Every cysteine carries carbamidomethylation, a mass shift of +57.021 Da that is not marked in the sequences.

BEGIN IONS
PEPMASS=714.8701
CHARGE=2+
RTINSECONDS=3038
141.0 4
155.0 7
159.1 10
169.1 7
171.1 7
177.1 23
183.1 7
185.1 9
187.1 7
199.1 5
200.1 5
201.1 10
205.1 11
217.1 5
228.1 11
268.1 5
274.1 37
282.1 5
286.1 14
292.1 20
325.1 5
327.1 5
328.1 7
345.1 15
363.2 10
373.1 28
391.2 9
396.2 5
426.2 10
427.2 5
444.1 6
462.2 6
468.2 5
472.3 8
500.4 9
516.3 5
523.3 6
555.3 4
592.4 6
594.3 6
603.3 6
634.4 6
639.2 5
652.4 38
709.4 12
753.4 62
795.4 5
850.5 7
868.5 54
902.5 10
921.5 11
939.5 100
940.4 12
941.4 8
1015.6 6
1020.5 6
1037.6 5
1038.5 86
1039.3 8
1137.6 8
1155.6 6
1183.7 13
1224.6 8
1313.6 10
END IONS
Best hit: GFSVVADTPELQR(+10)
Confidence: almost certain
Formula: C56[13C]6H99N13[15N]4O21; Mass error: -1.9 ppm; Explained intensity: 67%; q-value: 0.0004; Protein: LIM and SH3 domain protein 1 (LASP1, Q14847); Organism: Homo sapiens; Observed mass: 1427.726 Da; Order not fixed by the main ion series: G1-F2, L11-Q12
What each peak is:
* 939.5 = y8
* 1038.5 = y9
* 753.4 = y6
* 868.5 = y7
* 652.4 = y5
* 274.1 = b3-18
* 373.1 = b4-18
* 177.1 = a2
* 292.1 = b3
* 940.4 = y8 isotope
* 921.5 = y8-18
* 205.1 = b2
* 426.2 = y3
* 363.2 = a4
* 185.1 = y1
* 391.2 = b4
* 1137.6 = y10
* 1224.6 = y11
* 472.3 = b5-18
* 187.1 = b2-18
* 850.5 = y7-18
* 634.4 = y5-18
* 1020.5 = y9-18
* 555.3 = y4

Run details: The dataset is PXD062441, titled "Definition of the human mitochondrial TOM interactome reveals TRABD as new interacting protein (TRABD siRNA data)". The biological source of the sample is Homo sapiens. The sample: strain: HEK293 Flp-In T-REx; material: whole cell lysate; medium: SILAC DMEM high glucose with 10% dialyzed FBS; time: 72 h after siRNA transfection; silac mix: TRABD siRNA versus non-targeting siRNA. Proteins were digested with trypsin. For these measurements the instrument was Orbitrap Ascend and fragmentation was done by HCD. The fragment scans are low resolution (about ±0.5 m/z).